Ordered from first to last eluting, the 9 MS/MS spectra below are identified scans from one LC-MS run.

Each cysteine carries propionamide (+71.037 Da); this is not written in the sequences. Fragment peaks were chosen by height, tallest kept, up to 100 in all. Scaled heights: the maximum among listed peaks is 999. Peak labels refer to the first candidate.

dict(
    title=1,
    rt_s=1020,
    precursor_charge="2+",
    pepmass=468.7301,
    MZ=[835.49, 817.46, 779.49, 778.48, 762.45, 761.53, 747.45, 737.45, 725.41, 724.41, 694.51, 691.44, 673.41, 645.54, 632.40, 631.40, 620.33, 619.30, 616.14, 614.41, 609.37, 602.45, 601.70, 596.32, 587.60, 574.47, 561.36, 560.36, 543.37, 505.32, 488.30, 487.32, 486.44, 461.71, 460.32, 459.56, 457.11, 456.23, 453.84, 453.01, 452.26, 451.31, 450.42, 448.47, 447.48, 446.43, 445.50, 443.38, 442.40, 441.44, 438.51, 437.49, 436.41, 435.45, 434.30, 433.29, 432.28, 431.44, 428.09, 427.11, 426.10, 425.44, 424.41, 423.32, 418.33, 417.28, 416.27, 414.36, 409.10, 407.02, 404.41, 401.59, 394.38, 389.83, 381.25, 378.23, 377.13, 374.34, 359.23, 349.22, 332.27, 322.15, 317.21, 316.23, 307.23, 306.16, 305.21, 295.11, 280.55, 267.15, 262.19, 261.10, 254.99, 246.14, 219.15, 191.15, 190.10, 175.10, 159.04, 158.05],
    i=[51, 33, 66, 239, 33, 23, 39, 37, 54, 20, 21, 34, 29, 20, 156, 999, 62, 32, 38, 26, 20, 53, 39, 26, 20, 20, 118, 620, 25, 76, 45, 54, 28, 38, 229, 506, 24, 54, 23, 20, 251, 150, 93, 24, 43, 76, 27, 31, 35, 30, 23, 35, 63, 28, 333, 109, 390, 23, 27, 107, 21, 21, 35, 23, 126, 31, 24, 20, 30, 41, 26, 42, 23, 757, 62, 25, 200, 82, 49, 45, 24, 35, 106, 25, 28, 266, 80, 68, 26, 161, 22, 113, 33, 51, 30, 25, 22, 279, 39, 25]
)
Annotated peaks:
| m/z | ion |
|---|---|
| 175.10 | y1 |
| 246.14 | y2 |
| 317.21 | y3 |
| 432.28 | y4 |
| 560.36 | y5 |
| 631.40 | y6 |
| 778.48 | y7 |
| 389.83 | y7++ |
| 835.49 | y8 |
| 418.33 | y8++ |
| 159.04 | b2 |
| 306.16 | b3 |
| 377.13 | b4 |
| 505.32 | b5 |
| 620.33 | b6 |
| 691.44 | b7 |
| 762.45 | b8 |
| 414.36 | y4-H2O |
| 817.46 | y8-H2O |
| 359.23 | b4-H2O |
| 487.32 | b5-H2O |
| 673.41 | b7-H2O |
| 459.56 | parent-H2O++ |
| 378.23 | b4 13C |
| 433.29 | y4 13C |
| 561.36 | y5 13C |
| 632.40 | y6 13C |
| 779.49 | y7 13C |
Proposed sequence: TGFAQDAAR
Posterior probability: 99%
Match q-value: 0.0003
Residues the ladder does not order: none

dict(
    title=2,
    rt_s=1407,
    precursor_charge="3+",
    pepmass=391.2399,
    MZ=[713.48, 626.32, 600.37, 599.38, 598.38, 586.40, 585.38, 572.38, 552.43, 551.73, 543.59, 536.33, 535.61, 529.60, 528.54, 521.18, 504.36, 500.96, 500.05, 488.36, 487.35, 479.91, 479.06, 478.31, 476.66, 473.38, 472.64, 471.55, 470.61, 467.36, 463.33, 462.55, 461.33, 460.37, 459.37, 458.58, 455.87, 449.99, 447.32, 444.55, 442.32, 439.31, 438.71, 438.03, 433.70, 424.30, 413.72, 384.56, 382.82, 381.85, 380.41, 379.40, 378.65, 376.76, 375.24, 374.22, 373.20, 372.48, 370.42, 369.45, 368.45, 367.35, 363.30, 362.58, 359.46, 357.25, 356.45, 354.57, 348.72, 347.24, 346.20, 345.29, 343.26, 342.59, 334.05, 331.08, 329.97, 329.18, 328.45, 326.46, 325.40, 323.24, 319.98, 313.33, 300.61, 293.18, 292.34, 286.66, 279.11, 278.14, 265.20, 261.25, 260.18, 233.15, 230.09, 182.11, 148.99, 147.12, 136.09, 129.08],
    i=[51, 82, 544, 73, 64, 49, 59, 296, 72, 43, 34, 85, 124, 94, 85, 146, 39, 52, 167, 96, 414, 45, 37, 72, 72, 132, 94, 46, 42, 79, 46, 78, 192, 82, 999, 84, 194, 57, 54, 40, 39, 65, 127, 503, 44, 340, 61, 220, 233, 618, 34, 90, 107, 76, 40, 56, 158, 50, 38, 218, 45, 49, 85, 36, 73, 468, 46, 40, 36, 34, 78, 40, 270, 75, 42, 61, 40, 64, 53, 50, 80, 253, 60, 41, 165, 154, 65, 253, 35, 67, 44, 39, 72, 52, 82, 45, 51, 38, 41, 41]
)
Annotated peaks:
| m/z | ion |
|---|---|
| 147.12 | y1 |
| 346.20 | y3 |
| 459.37 | y4 |
| 572.38 | y5 |
| 286.66 | y5++ |
| 343.26 | y6++ |
| 230.09 | b2 |
| 487.35 | b4 |
| 600.37 | b5 |
| 300.61 | b5++ |
| 713.48 | b6 |
| 357.25 | b6++ |
| 460.37 | y4 13C |
| 488.36 | b4 13C |
Proposed sequence: KTEQLILQAK
Posterior probability: 98%
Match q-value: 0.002
Residues the ladder does not order: K1-T2, E3-Q4, Q8-A9

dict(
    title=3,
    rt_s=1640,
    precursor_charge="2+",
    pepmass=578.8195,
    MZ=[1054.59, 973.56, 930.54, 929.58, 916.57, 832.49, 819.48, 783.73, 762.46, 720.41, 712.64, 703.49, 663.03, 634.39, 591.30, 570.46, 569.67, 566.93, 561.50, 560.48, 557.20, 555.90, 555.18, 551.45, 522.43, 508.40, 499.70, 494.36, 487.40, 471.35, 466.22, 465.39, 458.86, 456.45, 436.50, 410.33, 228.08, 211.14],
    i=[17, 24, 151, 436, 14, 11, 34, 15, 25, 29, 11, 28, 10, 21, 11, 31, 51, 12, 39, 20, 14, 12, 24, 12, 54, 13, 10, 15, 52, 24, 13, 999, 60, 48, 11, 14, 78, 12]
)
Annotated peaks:
| m/z | ion |
|---|---|
| 703.49 | y6 |
| 929.58 | y8 |
| 465.39 | y8++ |
| 522.43 | y9++ |
| 228.08 | b2 |
| 555.18 | b5 |
| 471.35 | y4-NH3 |
| 456.45 | y8-H2O++ |
| 930.54 | y8 13C |
Proposed sequence: INPETNTLVR
Posterior probability: 99%
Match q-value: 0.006
Residues the ladder does not order: P3-E4, N6-R10

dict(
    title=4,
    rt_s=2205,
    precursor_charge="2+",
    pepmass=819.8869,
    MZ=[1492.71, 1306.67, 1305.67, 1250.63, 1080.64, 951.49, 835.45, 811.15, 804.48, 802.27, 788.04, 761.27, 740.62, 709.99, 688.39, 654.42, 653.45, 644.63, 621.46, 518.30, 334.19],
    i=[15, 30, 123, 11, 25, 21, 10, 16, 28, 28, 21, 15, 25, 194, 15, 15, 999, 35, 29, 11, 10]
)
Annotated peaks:
| m/z | ion |
|---|---|
| 518.30 | y4 |
| 804.48 | y7 |
| 951.49 | y8 |
| 1080.64 | y9 |
| 1305.67 | y11 |
| 653.45 | y11++ |
| 709.99 | y12++ |
| 334.19 | b3 |
| 688.39 | b6 |
| 835.45 | b7 |
| 1250.63 | b11 |
| 1492.71 | b13 |
| 644.63 | y11-H2O++ |
| 1306.67 | y11 13C |
Proposed sequence: GYLPQEM(+15.99)SAQELEK
Posterior probability: 99%
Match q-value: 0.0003
Residues the ladder does not order: G1-Y2, P4-Q5, S8-Q10, L12-E13

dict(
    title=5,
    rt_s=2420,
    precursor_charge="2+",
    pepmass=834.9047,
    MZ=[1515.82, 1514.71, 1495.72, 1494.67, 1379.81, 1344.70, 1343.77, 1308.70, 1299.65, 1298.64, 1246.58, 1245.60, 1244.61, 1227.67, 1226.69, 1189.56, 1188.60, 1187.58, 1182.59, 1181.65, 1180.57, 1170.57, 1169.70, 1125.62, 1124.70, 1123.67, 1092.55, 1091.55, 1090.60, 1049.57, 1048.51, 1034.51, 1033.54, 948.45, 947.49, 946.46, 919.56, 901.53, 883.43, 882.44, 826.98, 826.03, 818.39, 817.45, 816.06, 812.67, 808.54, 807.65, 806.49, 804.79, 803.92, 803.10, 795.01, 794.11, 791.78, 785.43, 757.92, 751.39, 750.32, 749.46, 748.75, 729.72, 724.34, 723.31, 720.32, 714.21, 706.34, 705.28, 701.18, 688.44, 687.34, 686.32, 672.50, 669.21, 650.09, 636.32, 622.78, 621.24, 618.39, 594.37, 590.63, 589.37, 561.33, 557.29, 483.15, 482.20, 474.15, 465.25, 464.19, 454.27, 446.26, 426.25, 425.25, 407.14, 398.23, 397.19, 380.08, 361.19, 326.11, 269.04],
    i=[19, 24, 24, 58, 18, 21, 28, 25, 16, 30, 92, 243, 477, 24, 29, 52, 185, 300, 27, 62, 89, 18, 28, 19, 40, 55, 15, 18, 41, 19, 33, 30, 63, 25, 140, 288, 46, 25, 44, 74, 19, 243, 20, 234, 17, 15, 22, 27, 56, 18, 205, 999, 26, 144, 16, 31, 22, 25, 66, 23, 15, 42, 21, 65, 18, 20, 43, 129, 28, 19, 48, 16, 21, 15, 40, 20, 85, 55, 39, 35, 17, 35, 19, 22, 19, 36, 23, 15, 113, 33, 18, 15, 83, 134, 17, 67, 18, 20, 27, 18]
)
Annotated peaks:
| m/z | ion |
|---|---|
| 361.19 | y3 |
| 474.15 | y4 |
| 621.24 | y5 |
| 750.32 | y6 |
| 946.46 | y8 |
| 1033.54 | y9 |
| 1090.60 | y10 |
| 1187.58 | y11 |
| 594.37 | y11++ |
| 1244.61 | y12 |
| 622.78 | y12++ |
| 1343.77 | y13 |
| 672.50 | y13++ |
| 1514.71 | y16 |
| 757.92 | y16++ |
| 806.49 | y17++ |
| 326.11 | b5 |
| 425.25 | b6 |
| 482.20 | b7 |
| 636.32 | b9 |
| 723.31 | b10 |
| 919.56 | b12 |
| 1048.51 | b13 |
| 1308.70 | b15 |
| 1494.67 | b17 |
| 407.14 | b6-H2O |
| 464.19 | b7-H2O |
| 618.39 | b9-H2O |
| 705.28 | b10-H2O |
| 901.53 | b12-H2O |
| 397.19 | a6 |
| 454.27 | a7 |
| 826.03 | parent-H2O++ |
| 426.25 | b6 13C |
| 465.25 | b7-H2O 13C |
| 706.34 | b10-H2O 13C |
| 724.34 | b10 13C |
| 751.39 | y6 13C |
| 947.49 | y8 13C |
| 1034.51 | y9 13C |
| 1049.57 | b13 13C |
| 1091.55 | y10 13C |
| 1188.60 | y11 13C |
| 1245.60 | y12 13C |
| 1344.70 | y13 13C |
| 1495.72 | b17 13C |
| 1515.82 | y16 13C |
Proposed sequence: GPGGGVGPGSPVEM(+15.99)LADR
Posterior probability: 99%
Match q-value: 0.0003
Residues the ladder does not order: P11-V12, A16-D17

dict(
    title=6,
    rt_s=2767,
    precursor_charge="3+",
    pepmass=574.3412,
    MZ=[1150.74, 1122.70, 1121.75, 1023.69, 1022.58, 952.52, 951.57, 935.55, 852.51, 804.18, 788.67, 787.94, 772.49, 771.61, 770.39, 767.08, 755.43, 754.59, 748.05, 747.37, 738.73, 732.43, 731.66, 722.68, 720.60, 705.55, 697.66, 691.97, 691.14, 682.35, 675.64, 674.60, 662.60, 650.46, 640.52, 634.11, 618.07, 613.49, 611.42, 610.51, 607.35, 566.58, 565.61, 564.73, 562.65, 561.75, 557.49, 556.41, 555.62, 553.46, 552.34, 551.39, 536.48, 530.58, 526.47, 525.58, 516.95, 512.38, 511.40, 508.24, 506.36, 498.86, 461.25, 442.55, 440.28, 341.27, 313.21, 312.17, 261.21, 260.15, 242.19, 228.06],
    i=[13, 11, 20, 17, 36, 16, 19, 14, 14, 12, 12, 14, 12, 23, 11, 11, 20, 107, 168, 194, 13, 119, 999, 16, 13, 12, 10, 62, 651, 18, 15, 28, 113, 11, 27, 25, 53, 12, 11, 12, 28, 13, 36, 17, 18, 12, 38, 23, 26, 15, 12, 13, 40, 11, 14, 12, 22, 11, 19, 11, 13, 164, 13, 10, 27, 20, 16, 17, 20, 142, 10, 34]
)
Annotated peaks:
| m/z | ion |
|---|---|
| 260.15 | y2 |
| 565.61 | y10++ |
| 634.11 | y11++ |
| 662.60 | y12++ |
| 691.14 | y13++ |
| 747.37 | y14++ |
| 498.86 | y14+++ |
| 536.48 | y15+++ |
| 555.62 | y16+++ |
| 228.06 | b3 |
| 341.27 | b4 |
| 1022.58 | b11 |
| 731.66 | b15++ |
| 1023.69 | b11 13C |
Proposed sequence: GGIIGGHLFVAKPVDIK
Posterior probability: 99%
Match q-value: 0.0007
Residues the ladder does not order: L8-A11, K12-D15, I16-K17

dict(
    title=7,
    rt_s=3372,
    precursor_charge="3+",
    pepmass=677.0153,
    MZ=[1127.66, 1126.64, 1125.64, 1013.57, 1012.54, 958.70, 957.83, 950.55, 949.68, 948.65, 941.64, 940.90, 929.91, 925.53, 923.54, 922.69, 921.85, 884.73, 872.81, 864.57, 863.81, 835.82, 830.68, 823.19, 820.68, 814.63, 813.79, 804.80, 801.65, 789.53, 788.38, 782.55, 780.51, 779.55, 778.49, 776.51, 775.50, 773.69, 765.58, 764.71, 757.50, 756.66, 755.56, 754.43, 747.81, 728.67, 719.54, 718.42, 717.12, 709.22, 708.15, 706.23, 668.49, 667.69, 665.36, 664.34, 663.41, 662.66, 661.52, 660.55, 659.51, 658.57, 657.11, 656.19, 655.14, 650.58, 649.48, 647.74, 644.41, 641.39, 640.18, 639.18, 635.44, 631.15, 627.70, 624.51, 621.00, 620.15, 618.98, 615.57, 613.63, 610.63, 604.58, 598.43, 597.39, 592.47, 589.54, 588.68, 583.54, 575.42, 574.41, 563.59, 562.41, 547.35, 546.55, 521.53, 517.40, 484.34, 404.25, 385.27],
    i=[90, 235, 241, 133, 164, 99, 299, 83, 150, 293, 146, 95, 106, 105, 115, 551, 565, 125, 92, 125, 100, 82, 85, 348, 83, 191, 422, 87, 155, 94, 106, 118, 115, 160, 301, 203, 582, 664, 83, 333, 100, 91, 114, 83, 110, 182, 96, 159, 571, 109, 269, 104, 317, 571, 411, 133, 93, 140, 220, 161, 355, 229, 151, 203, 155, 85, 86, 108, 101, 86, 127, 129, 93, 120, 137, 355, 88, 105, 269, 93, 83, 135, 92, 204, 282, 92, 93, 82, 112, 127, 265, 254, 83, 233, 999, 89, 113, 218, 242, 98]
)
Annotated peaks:
| m/z | ion |
|---|---|
| 404.25 | y3 |
| 517.40 | y4 |
| 574.41 | y5 |
| 661.52 | y6 |
| 718.42 | y7 |
| 775.50 | y8 |
| 624.51 | y13++ |
| 717.12 | y15++ |
| 773.69 | y16++ |
| 823.19 | y17++ |
| 872.81 | y18++ |
| 385.27 | b4 |
| 484.34 | b5 |
| 597.39 | b6 |
| 782.55 | b8 |
| 592.47 | b12++ |
| 728.67 | b16++ |
| 813.79 | b18++ |
| 644.41 | y6-NH3 |
| 575.42 | y5 13C |
| 719.54 | y7 13C |
| 776.51 | y8 13C |
Proposed sequence: GIDVVIANAENSAGGSGITQR
Posterior probability: 99%
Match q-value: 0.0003
Residues the ladder does not order: G1-D3, A7-N8, A9-S12, T19-R21

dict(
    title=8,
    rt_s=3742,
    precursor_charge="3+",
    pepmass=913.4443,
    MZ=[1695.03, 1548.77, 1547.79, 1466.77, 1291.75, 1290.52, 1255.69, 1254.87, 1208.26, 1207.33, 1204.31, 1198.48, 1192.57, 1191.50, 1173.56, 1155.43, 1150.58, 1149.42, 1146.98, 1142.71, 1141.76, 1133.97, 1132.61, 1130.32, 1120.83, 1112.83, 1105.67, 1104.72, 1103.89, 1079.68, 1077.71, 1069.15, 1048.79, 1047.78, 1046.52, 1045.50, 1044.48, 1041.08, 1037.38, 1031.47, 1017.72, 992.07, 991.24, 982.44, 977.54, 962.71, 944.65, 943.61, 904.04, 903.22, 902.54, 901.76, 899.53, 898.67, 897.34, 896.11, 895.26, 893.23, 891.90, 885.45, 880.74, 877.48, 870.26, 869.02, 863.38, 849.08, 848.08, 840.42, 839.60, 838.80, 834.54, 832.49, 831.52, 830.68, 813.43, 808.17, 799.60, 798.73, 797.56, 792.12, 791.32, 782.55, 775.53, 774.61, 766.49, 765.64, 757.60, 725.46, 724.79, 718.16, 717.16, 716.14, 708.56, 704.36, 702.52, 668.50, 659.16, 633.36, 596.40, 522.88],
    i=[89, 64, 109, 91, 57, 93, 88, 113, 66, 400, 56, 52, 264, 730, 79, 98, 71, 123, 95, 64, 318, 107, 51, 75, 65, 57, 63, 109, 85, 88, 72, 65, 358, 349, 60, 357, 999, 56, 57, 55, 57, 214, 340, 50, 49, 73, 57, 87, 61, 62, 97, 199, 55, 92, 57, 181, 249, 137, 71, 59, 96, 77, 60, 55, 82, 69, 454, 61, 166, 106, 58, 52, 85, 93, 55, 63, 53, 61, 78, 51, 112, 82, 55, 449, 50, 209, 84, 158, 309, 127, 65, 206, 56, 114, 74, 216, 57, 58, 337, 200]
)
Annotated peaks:
| m/z | ion |
|---|---|
| 633.36 | y6 |
| 704.36 | y7 |
| 1191.50 | y11 |
| 596.40 | y11++ |
| 1290.52 | y12 |
| 702.52 | y13++ |
| 898.67 | y16++ |
| 1198.48 | y21++ |
| 943.61 | b8 |
| 1207.33 | b10 |
| 668.50 | b11++ |
| 724.79 | b12++ |
| 1547.79 | b13 |
| 774.61 | b13++ |
| 1146.98 | b20++ |
| 1173.56 | y11-H2O |
| 522.88 | b9++ or y10++ |
| 848.08 | y15++ or b14++ |
| 1044.48 | y10 or b9 |
| 1695.03 | b14 or y15 |
| 944.65 | b8 13C |
| 1192.57 | y11 13C |
| 1208.26 | b10 13C |
| 1548.77 | b13 13C |
Proposed sequence: DLNTKEEITYQLVFPDQADASQGR
Posterior probability: 99%
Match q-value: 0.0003
Residues the ladder does not order: D1-N3, T4-I8, T9-Y10, F14-Q17, D19-A20, S21-R24

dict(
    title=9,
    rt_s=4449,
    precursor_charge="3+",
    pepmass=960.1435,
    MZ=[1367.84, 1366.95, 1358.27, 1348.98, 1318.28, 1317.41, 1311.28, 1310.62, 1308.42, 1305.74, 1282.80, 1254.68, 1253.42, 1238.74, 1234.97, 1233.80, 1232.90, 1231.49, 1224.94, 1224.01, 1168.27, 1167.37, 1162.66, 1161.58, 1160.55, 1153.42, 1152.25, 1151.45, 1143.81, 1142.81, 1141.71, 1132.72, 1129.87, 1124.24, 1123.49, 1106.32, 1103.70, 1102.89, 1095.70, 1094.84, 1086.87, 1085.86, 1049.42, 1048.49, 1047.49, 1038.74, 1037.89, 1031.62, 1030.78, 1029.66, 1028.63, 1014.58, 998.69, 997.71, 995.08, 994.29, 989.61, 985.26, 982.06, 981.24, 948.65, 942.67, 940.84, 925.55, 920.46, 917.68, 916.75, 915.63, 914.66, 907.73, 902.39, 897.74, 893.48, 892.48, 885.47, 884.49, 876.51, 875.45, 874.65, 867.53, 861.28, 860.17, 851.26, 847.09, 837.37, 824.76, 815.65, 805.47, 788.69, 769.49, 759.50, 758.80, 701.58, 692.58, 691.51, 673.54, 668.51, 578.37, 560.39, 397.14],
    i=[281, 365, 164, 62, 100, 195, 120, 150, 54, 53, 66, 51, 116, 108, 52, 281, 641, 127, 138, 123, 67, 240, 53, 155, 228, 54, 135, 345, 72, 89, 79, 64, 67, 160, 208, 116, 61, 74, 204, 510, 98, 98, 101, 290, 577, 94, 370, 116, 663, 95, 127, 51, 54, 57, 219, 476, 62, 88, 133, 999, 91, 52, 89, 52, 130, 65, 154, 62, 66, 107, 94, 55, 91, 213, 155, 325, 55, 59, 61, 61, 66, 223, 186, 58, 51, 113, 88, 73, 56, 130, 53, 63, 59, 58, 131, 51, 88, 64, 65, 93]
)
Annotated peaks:
| m/z | ion |
|---|---|
| 668.51 | y5 |
| 769.49 | y6 |
| 884.49 | y7 |
| 1047.49 | y8 |
| 1160.55 | y9 |
| 1231.49 | y10 |
| 994.29 | y19++ |
| 1037.89 | y20++ |
| 1094.84 | y21++ |
| 1151.45 | y22++ |
| 1232.90 | y23++ |
| 578.37 | b5 |
| 691.51 | b6 |
| 805.47 | b7 |
| 892.48 | b8 |
| 989.61 | b9 |
| 824.76 | b17++ |
| 860.17 | b18++ |
| 1106.32 | b22++ |
| 1366.95 | b26++ |
| 397.14 | b4-H2O |
| 560.39 | b5-H2O |
| 815.65 | b17-H2O++ |
| 916.75 | b19++ or y17++ |
| 1028.63 | y20-H2O++ or b10-H2O |
| 1317.41 | b25++ or y25-NH3++ |
| 692.58 | b6 13C |
| 885.47 | y7 13C |
| 893.48 | b8 13C |
| 1048.49 | y8 13C |
| 1161.58 | y9 13C |
Proposed sequence: DISVYINSPGGSVTSGLAIYDTM(+15.99)QFVK
Posterior probability: 99%
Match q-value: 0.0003
Residues the ladder does not order: D1-V4, G10-L17, M23-V26

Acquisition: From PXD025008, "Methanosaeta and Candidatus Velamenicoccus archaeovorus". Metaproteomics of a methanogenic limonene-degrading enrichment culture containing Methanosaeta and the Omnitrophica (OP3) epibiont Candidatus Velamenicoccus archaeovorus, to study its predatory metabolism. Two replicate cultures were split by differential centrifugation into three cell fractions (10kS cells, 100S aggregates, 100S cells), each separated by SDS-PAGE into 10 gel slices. Sample conditions: run type: fraction series; organism: Methanosaeta and Candidatus Velamenicoccus archaeovorus (enrichment culture); material: cells; medium: methanogenic medium with limonene as carbon source; extract: 10 000 S pellet (10kS cells); fraction: gel slice 10. The peptides result from digestion with trypsin. Run on LTQ Orbitrap Velos, fragmented with CID. Fragment m/z values are accurate only to about 0.5.